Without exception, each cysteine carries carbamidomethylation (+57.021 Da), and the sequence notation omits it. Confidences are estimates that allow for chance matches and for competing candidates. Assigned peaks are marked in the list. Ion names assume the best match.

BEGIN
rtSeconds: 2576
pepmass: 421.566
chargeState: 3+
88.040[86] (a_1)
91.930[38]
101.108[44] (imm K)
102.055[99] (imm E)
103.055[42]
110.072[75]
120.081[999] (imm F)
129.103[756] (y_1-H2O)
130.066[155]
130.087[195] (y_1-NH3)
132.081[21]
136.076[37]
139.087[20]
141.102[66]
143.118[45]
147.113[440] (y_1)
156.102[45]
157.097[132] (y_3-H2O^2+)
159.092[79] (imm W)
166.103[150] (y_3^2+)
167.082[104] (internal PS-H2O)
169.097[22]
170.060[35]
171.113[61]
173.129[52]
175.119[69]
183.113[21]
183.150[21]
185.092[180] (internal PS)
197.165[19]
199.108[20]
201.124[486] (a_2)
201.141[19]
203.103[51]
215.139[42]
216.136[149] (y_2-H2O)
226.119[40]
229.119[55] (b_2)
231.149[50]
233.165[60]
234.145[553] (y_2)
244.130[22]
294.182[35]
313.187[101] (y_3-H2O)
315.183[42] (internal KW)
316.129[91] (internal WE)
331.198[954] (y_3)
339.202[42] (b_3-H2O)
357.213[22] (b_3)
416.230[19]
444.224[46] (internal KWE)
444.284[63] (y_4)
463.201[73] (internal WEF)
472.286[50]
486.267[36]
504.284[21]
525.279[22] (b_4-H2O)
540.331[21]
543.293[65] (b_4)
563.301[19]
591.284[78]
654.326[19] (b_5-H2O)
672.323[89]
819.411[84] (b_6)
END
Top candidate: DIKWEFIPSK
Assignment confidence: secure
Other candidates: -
Formula: C61H91N13O16
Calculated mass: 1261.6707 Da
Matched intensity: 80%
Bonds covered: 7 of 9
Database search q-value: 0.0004
Neutral mass: 1261.676 Da
Residues the ladder does not order: D1-I2, E5-F6

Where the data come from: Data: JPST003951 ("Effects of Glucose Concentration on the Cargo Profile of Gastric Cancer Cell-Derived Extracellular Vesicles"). The sample was taken from Mus musculus. Experimental condition: strain: GAN-KP gastric cancer cells; material: extracellular vesicles from conditioned medium. The peptides result from digestion with trypsin. The instrument used was Q Exactive.